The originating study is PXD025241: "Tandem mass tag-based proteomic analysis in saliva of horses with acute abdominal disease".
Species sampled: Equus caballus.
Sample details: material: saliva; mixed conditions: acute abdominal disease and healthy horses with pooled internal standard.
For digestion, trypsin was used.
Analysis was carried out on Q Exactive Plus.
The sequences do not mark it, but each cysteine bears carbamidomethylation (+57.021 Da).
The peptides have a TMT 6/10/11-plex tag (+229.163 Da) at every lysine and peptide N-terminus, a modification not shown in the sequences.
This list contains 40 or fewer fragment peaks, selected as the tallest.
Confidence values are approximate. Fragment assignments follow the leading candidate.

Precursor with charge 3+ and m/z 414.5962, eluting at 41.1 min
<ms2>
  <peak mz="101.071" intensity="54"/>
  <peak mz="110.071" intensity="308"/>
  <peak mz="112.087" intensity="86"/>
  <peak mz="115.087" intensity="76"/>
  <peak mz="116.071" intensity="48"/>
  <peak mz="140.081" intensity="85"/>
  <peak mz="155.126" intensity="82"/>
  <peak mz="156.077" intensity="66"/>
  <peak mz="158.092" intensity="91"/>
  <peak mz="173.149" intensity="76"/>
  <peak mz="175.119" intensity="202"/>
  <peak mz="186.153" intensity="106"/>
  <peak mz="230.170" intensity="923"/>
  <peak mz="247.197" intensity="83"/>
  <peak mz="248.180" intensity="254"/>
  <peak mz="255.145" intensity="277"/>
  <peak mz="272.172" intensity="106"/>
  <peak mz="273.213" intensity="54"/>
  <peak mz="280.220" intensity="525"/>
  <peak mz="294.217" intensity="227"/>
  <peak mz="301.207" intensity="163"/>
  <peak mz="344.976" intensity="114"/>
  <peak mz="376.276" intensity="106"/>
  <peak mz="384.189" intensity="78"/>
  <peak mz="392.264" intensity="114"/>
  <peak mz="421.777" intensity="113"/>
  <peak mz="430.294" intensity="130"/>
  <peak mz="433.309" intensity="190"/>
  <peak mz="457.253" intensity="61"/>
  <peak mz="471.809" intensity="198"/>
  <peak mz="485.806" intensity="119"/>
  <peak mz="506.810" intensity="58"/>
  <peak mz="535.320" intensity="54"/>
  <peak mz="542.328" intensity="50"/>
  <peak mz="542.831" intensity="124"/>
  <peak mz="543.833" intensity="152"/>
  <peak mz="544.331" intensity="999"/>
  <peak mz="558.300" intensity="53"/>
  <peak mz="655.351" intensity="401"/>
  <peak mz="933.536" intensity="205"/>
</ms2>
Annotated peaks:
| m/z | ion |
|---|---|
| 101.071 | immonium Q |
| 112.087 | immonium R-NH3 |
| 158.092 | y1-NH3 |
| 175.119 | y1 |
| 230.170 | whole tag |
| 255.145 | y2-NH3 |
| 272.172 | y2 |
| 294.217 | b1(2+) |
| 384.189 | int PTGQ |
| 421.777 | b4(2+) |
| 457.253 | y4 |
| 485.806 | b5(2+) |
| 558.300 | y5 |
| 655.351 | y6 |
Possible sequences:
* KPTGQPR | 0.99
Theoretical neutral mass: 1240.7658 Da
Precursor mass error: +0.8 ppm
Bonds covered: 6 of 6
Cleavage: one end was not made by the enzyme
Order taken from the database: none